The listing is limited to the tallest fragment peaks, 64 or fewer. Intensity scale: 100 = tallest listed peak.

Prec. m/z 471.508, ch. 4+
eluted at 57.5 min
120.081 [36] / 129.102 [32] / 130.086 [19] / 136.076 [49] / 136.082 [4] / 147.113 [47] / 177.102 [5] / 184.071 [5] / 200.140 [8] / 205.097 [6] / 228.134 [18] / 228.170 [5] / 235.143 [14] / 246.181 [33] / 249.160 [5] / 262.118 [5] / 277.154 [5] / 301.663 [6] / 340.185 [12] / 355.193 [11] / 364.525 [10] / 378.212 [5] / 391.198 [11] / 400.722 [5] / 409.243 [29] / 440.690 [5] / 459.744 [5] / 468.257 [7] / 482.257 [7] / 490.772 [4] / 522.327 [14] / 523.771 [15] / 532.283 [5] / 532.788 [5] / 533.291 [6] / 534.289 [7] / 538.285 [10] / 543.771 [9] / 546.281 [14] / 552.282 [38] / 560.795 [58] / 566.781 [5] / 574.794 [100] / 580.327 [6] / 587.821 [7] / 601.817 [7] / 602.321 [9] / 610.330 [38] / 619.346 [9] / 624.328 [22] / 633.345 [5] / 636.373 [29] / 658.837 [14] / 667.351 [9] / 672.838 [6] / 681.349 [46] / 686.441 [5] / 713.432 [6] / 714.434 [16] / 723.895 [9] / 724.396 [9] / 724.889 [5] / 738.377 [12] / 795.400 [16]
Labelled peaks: {"129.102": "y(1)-18", "130.086": "y(1)-17", "136.076": "immonium Y", "147.113": "y(1)", "200.140": "internal NL-28", "228.134": "internal NL", "228.170": "y(2)-18", "246.181": "y(2)", "249.160": "internal LY-28", "277.154": "internal LY", "364.525": "b(8)^3", "391.198": "internal NLY", "400.722": "b(6)^2", "409.243": "y(3)", "482.257": "b(7)^2", "522.327": "y(4)", "546.281": "b(8)^2", "574.794": "b(9)^2", "580.327": "y(14)^3", "619.346": "y(5)-17", "624.328": "b(10)^2", "636.373": "y(5)", "672.838": "b(11)-17^2", "681.349": "b(11)^2"}
Candidates, best first:
- (cam)-SERLTRYQGVNLYVK: 70%
- SE(cam)RLTRYQGVNLYVK: 10%
Positional isomers that this scan does not fully resolve.
Neutral mass: 1882.003 Da

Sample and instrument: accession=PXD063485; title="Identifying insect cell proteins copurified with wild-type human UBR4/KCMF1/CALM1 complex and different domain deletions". The sample is from Trichoplusia ni. Conditions of this sample: strain: High Five cells; material: purified recombinant human UBR4/KCMF1/CALM1 complex with copurified insect proteins; extract: HisTrap affinity and size-exclusion purification. The protease used was trypsin. How were the spectra acquired? On Orbitrap Exploris 480, using HCD.